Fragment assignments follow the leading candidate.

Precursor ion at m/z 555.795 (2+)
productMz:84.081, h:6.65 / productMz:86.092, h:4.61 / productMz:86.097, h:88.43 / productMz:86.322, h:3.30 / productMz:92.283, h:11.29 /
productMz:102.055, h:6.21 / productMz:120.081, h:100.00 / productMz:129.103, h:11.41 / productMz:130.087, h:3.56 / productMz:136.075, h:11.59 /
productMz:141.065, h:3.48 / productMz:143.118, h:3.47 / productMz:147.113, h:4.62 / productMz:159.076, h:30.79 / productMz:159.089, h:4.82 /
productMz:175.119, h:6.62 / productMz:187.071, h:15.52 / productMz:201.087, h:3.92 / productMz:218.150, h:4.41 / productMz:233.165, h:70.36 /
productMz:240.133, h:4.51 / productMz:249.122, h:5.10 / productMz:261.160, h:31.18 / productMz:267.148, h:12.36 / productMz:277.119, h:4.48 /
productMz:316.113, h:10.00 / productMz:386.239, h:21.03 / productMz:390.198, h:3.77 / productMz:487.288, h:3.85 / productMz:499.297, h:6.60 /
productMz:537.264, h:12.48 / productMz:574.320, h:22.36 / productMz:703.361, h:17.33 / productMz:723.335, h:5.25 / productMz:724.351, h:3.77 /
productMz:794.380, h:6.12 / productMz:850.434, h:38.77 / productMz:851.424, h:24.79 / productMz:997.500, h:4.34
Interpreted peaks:
y1+ +K: 147.113
y2+ +A: 218.150
y4+ +PA: 386.239
y5+ +T: 487.288
y6+ +S: 574.320
y7+ +E: 703.361
y8+ +F: 850.434
y9+ +F: 997.500
b2+ +LF: 261.160
y1-H2O+: 129.103
y1-NH3+: 130.087
a2+: 233.165
int(PAA): 240.133
int(FE-CO): 249.122
int(FE): 277.119
imm. K-NH3: 84.081
imm. L/I: 86.097
imm. E: 102.055
imm. F: 120.081
Putative peptide: LFFESTPAAK (prob. 99%)
PTMs: none
Intensity explained: 71%
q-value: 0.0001
Protein match: ferredoxin--NADP(+) reductase (THAPSDRAFT_4914, B8C0N7)
Protein positions: 231-240
Observed mass: 1109.575 Da
Order not fixed by the main ion series: P7-A8

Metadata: Sample conditions: organism: Thalassiosira pseudonana; strain: CCMP1335; material: whole cells; treatment: zinc added (no cobalt); time: log phase; medium: EDTA-buffered trace metal seawater medium. The protein sample was treated with trypsin for digestion. MS/MS acquired on Q Exactive.